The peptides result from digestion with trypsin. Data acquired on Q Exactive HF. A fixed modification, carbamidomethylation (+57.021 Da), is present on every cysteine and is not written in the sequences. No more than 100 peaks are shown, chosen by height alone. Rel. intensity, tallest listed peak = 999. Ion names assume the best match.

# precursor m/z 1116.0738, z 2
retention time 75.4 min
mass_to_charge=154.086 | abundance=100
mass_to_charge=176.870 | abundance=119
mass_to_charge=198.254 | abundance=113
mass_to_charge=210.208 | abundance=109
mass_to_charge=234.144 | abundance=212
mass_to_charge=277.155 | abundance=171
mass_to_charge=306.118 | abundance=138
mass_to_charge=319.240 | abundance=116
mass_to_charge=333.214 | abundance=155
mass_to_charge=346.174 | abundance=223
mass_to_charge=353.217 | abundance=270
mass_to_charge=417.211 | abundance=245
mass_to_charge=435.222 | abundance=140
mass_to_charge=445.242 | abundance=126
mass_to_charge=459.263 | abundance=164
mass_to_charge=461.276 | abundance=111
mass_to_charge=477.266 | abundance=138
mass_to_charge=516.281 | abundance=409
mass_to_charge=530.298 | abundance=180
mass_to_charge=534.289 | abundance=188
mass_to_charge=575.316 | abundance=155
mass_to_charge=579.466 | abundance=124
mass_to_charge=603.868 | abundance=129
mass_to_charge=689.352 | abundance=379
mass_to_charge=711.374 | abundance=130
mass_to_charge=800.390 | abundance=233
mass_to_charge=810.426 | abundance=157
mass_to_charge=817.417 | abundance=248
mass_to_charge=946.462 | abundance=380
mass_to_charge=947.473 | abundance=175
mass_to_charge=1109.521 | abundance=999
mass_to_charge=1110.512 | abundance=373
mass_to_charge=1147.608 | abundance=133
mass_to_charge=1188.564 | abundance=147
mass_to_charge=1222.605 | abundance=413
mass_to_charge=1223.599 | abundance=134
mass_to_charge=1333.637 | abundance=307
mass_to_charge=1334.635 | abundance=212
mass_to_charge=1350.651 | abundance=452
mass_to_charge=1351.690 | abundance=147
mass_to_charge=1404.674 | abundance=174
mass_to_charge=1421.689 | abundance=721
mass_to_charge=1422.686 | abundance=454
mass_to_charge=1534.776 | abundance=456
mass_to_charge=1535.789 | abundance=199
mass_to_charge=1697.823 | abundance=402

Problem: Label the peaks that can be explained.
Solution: 1109.521 [y9] | 1421.689 [y12] | 1534.776 [y13] | 1422.686 [y12 M+1] | 1350.651 [y11] | 1222.605 [y10] | 516.281 [b5-H2O] | 1697.823 [y14] | 946.462 [y8] | 689.352 [y6] | 1333.637 [y11-NH3] | 817.417 [y7] | 800.390 [y7-NH3] | 1334.635 [y11-NH3 M+1] | 234.144 [y2] | 1535.789 [y13 M+1] | 534.289 [b5] | 947.473 [y8 M+1] | 1404.674 [y12-NH3] | 277.155 [LY internal] | 810.426 [b7] | 333.214 [y3] | 575.316 [y5] | 435.222 [AYSL internal] | 477.266 [SLYL internal] | 1223.599 [y10 M+1] | 461.276 [y4]

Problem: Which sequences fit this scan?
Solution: VAYSLYLAQLYEQNNQVSK (prob. 99%)

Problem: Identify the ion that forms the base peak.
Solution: The signal at m/z 1109.521 corresponds to y9, namely the last 9 residues (YEQNNQVSK), charge 1+.

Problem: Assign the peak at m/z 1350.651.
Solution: m/z 1350.651 is due to y11, that is, the last 11 residues (QLYEQNNQVSK), charge 1+.

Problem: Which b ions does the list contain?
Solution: b5 and b7.